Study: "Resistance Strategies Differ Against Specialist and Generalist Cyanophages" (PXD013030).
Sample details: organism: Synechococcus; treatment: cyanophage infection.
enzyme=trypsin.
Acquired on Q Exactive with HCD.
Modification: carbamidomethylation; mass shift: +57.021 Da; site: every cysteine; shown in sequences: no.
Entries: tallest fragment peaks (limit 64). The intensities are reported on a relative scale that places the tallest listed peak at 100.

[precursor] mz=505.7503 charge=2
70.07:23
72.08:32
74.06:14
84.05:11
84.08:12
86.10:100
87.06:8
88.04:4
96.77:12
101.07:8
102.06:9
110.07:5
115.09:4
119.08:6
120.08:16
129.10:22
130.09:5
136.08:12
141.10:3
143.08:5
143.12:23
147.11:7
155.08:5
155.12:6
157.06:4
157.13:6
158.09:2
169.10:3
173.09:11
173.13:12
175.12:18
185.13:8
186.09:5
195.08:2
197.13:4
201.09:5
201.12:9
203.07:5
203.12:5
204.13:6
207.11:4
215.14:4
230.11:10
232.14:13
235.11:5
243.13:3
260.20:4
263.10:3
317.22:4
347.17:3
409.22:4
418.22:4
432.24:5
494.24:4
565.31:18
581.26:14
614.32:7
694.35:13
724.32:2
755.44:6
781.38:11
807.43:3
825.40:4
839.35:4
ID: TQSISFDGR
Match probability: 99%
Mass error: +3.1 ppm | Intensity explained: 39% | Bond coverage: 7 of 8 | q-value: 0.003 | Precursor neutral mass: 1009.486 Da | Peptide ends: one end was not made by the enzyme | Stretches of unproven order: T1-Q2
Annotation: 175.12 [y_1], 232.14 [y_2], 347.17 [y_3], 494.24 [y_4], 581.26 [y_5], 694.35 [y_6], 781.38 [y_7], 230.11 [b_2], 158.09 [y_1-NH3], 74.06 [a_1], 84.05 [imm. Q-NH3], 86.10 [imm. L/I], 88.04 [imm. D], 101.07 [imm. Q], 120.08 [imm. F]